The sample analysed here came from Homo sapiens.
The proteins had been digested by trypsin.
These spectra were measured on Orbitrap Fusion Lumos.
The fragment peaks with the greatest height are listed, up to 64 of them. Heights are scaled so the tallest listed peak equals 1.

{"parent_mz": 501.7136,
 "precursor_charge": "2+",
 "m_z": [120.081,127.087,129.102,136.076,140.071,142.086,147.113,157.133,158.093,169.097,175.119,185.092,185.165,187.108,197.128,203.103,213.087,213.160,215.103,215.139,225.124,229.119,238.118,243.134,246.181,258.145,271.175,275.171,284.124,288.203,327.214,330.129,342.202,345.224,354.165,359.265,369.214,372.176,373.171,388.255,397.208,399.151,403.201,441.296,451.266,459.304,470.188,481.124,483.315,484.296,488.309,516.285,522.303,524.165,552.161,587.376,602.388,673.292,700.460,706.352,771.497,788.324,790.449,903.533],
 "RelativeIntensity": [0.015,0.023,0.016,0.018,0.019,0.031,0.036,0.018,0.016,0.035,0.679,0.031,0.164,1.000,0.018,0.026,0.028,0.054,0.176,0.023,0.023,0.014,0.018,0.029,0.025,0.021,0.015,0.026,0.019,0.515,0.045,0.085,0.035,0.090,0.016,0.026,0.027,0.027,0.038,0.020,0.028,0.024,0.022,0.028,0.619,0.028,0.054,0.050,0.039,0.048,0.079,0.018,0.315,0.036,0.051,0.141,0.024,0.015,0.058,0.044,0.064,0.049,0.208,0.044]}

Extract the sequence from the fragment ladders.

Since the precursor at m/z 501.7136 has charge 2+, its neutral mass is 1001.413 Da.

y series, C-terminal residue first, counted from water plus a proton (19.018):
y1 175.119: +156.101 = R
y2 288.203: +113.084 = L/I
y3 451.266: +163.063 = Y
y4 522.303: +71.037 = A
y5 673.292: +150.989 = C(+47.98)
y6 788.324: +115.032 = D
The last y ion falls 214.10 short of MH+, which corresponds to a gap consistent with D + V

In the b series, reading runs from the N-terminus and begins at a proton (1.007):
b2 215.103: +214.096 = a gap consistent with D + V
b3 330.129: +115.026 = D
b4 481.124: +150.995 = C(+47.98)
b5 552.161: +71.037 = A
MH+ - H2O - last b ion: 432.25 = a stretch that the mass alone does not identify

That gives (214.096 Da)DC[Trioxidation]AYLR; these steps do not settle the rest. Read L as L or I.

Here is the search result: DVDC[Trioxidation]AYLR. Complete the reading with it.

DV accounts for the 214.096 gap (calc. 214.095).
The whole peptide comes to 1001.412 Da, against 1001.413 measured.

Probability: 90%
Fragment matches: 175.119 = y1, 288.203 = y2, 451.266 = y3, 522.303 = y4, 673.292 = y5, 788.324 = y6, 215.103 = b2, 330.129 = b3, 481.124 = b4, 552.161 = b5, 158.093 = y1-NH3, 271.175 = y2-NH3, 187.108 = a2, 524.165 = a5, 136.076 = Y immonium